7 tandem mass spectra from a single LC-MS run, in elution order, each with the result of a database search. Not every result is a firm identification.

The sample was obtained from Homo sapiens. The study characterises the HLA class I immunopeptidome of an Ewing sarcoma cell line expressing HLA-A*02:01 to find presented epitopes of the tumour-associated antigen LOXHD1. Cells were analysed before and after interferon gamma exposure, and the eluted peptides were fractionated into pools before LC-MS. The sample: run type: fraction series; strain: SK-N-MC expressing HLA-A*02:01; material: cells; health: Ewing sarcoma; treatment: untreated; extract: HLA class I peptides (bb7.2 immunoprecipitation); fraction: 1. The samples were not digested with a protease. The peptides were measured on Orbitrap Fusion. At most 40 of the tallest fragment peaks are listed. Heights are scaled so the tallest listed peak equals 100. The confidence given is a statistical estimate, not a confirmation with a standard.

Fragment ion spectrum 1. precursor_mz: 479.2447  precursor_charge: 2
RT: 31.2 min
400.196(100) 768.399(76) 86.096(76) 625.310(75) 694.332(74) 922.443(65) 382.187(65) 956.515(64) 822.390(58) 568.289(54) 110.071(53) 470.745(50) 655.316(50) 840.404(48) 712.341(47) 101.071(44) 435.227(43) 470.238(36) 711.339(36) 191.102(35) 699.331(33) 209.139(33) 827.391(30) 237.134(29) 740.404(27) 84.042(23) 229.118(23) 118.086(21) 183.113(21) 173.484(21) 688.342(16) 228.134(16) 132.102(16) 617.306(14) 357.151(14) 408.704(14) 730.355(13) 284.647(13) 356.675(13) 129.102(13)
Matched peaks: [(118.09, "y1 +V"), (237.13, "b2 +HV"), (400.20, "b3 +Y"), (568.29, "b5 +PA"), (284.65, "b5++"), (625.31, "b6 +G"), (712.34, "b7 +S"), (356.68, "b7++"), (840.40, "b8 +Q"), (228.13, "y2-H2O"), (229.12, "y2-NH3"), (382.19, "b3-H2O"), (694.33, "b7-H2O"), (822.39, "b8-H2O"), (209.14, "a2"), (470.24, "precursor-H2O++"), (101.07, "imm. Q"), (110.07, "imm. H")]
Best candidate: HVYPAGSQV - strong

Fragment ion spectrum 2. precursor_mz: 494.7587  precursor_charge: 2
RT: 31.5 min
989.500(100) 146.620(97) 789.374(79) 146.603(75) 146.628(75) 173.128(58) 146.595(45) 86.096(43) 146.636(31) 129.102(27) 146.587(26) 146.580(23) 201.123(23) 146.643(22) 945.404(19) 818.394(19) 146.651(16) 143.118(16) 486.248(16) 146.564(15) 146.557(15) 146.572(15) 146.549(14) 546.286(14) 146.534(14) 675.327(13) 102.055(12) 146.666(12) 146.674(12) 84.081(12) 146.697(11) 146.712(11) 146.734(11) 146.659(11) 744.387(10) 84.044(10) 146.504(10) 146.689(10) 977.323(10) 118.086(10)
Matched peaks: no ion series assigned
Best candidate: unidentified

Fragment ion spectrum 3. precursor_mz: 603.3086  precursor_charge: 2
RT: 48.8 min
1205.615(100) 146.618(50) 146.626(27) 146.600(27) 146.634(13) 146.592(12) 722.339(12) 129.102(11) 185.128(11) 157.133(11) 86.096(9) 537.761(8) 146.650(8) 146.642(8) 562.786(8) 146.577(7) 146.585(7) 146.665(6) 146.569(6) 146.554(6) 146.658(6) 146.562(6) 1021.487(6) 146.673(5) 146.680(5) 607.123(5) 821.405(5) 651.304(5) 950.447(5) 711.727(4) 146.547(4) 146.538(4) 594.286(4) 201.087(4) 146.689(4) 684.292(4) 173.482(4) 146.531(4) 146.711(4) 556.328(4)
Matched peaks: [(651.30, "y5"), (722.34, "y6 +A"), (821.41, "y7 +V"), (950.45, "y8 +E"), (1021.49, "y9 +A"), (185.13, "b2 +AL"), (537.76, "b10++"), (157.13, "a2"), (1205.62, "precursor"), (86.10, "imm. L/I")]
Best candidate: ALAEVADEKM(ox)L - very strong

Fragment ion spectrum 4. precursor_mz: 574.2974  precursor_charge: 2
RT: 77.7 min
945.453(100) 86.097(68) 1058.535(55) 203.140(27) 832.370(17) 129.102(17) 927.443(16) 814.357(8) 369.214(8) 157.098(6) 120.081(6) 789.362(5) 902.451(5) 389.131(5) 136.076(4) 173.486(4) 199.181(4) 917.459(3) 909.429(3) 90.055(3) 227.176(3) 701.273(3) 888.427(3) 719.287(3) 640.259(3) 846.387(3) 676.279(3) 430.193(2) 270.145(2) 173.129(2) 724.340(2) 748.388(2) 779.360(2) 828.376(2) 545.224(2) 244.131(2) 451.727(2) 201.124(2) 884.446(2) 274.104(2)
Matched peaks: [(90.06, "y1 +A"), (203.14, "y2 +L"), (157.10, "b2 +GV"), (244.13, "b3 +S"), (430.19, "b5 +GE"), (545.22, "b6 +D"), (719.29, "b8 +SS"), (832.37, "b9 +L"), (945.45, "b10 +L"), (1058.54, "b11 +L"), (701.27, "b8-H2O"), (814.36, "b9-H2O"), (927.44, "b10-H2O"), (129.10, "a2"), (917.46, "a10"), (173.13, "internal-SL-CO"), (199.18, "internal-LL-CO"), (201.12, "internal-SL"), (227.18, "internal-LL"), (274.10, "internal-SGE"), (389.13, "internal-SGED"), (86.10, "imm. L/I")]
Best candidate: GVSGEDSSLLLA - very strong

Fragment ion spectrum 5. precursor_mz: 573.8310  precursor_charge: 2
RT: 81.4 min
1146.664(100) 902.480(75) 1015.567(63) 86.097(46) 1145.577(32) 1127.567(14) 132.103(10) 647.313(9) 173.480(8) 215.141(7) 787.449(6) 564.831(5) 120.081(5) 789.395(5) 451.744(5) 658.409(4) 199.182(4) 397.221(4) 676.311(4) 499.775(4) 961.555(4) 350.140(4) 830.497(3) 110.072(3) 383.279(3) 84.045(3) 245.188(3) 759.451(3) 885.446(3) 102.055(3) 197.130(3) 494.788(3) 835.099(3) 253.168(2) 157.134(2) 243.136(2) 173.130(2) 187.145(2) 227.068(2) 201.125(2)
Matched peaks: [(132.10, "y1 +I"), (245.19, "y2 +L"), (383.28, "b3 +LLR"), (658.41, "b5 +FQ"), (787.45, "b6 +E"), (902.48, "b7 +D"), (451.74, "b7++"), (1015.57, "b8 +L"), (885.45, "b7-NH3"), (499.78, "b8-NH3++"), (199.18, "a2"), (564.83, "precursor-H2O++"), (1146.66, "precursor"), (84.05, "imm. E-H2O"), (86.10, "imm. L/I"), (102.06, "imm. E"), (120.08, "imm. F")]
Best candidate: LLRFQEDLI - strong

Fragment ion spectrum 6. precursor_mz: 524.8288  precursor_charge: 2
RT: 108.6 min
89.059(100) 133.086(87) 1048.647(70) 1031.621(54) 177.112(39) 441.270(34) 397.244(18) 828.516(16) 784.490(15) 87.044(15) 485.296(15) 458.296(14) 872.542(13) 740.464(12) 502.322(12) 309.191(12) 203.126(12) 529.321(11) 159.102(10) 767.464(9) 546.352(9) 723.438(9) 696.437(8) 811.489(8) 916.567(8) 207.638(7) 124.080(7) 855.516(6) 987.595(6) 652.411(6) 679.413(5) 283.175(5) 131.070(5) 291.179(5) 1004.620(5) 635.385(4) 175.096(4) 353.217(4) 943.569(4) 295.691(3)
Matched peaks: no ion series assigned
Best candidate: unidentified

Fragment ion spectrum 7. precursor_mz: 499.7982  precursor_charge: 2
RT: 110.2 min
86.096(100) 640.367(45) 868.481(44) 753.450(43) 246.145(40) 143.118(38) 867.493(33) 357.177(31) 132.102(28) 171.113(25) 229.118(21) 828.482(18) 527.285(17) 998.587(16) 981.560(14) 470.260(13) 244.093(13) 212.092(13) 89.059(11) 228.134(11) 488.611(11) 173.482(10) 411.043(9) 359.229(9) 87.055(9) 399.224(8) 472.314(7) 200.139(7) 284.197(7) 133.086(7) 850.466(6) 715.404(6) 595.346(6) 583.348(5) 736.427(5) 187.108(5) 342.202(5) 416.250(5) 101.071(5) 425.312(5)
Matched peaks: [(132.10, "y1 +L"), (246.15, "y2 +N"), (359.23, "y3 +L"), (472.31, "y4 +L"), (715.40, "y6 +DQ"), (828.48, "y7 +L"), (171.11, "b2 +AV"), (284.20, "b3 +L"), (399.22, "b4 +D"), (527.29, "b5 +Q"), (640.37, "b6 +L"), (753.45, "b7 +L"), (867.49, "b8 +N"), (228.13, "y2-H2O"), (229.12, "y2-NH3"), (342.20, "y3-NH3"), (583.35, "y5-NH3"), (736.43, "b7-NH3"), (850.47, "b8-NH3"), (143.12, "a2"), (998.59, "precursor"), (244.09, "internal-DQ"), (357.18, "internal-LDQ"), (470.26, "internal-LDQL"), (86.10, "imm. L/I"), (87.06, "imm. N"), (101.07, "imm. Q")]
Best candidate: AVLDQLLNL - very strong